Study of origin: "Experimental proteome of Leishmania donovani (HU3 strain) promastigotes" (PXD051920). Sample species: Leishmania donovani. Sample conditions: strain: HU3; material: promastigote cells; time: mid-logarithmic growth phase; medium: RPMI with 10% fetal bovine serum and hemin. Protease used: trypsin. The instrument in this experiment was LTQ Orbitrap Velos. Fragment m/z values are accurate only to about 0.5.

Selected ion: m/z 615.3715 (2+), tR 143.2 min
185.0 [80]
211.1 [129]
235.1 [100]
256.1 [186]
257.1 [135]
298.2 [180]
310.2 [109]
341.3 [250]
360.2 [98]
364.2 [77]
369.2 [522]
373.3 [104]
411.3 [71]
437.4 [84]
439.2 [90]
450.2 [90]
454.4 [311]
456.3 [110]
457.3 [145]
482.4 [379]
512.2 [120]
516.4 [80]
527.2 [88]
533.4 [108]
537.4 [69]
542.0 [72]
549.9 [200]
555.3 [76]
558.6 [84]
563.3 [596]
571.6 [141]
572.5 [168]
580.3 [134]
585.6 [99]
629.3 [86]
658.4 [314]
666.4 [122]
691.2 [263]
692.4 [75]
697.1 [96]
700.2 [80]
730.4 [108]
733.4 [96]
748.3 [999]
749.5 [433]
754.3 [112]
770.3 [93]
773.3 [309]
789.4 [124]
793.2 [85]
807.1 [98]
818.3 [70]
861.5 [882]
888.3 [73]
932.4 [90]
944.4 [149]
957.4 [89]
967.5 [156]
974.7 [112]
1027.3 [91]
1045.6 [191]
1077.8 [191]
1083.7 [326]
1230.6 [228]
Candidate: LAAILGGTC[+57.0215]LLK [99%]
PTMs: carbamidomethylation on C9 | Chemical formula: C55H100N14O15S | Calculated mass: 1228.7213 Da | Share of listed intensity explained: 44% | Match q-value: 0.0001 | Stretches of unproven order: L1-A2, G7-T8
Interpreted peaks: y3 at 373.3, y4 at 533.4, y6 at 691.2, y7 at 748.3, y8 at 861.5, y9 at 974.7, y10 at 1045.6, b2 at 185.0, b3 at 256.1, b4 at 369.2, b5 at 482.4, b11 at 1083.7, y4-NH3 at 516.4, y7-H2O at 730.4, a4 at 341.3, a5 at 454.4, y6 13C at 692.4